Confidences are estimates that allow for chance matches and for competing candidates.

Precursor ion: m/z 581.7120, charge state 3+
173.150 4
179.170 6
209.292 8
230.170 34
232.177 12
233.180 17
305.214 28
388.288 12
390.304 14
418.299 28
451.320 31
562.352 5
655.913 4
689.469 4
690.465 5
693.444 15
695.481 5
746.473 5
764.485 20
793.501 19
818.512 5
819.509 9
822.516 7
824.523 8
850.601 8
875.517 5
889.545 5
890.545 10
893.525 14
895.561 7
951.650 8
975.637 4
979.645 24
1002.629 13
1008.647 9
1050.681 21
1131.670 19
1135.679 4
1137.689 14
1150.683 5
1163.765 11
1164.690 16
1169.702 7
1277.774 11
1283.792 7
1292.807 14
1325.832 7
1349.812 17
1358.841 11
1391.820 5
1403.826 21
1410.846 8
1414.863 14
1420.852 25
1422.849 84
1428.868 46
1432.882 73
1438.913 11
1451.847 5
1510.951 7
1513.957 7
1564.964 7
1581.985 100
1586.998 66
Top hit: [TMTpro]-LK[TMTpro]EALEK[TMTpro]
Confidence: high
Other possibilities: [TMTpro]-IK[TMTpro]EAIEK[TMTpro] (very low)
These differ only by I and L, which have the same mass.
Modifications: a TMTpro tag on the N-terminus, a TMTpro tag on K2 and a TMTpro tag on K7
Formula: C61[13C]21H142N12[15N]6O21
Calculated monoisotopic mass: 1742.1124 Da
Intensity explained: 25%
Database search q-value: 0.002
Marked peaks, taking the likeliest candidate:
305.214 whole tag
390.304 a1
418.299 b1
451.320 y1
562.352 y2-H2O
693.444 y3
746.473 y4-H2O
764.485 y4
850.601 b2
875.517 y5-H2O
893.525 y5
951.650 a3
979.645 b3
1050.681 b4
1163.765 b5
1292.807 b6
1325.832 y6

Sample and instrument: Source organism: Homo sapiens. Digestion was done with trypsin. For these measurements the instrument was Q Exactive HF-X. The peak lists were processed by MaxQuant, which moves fragments of known charge to their 1+ m/z.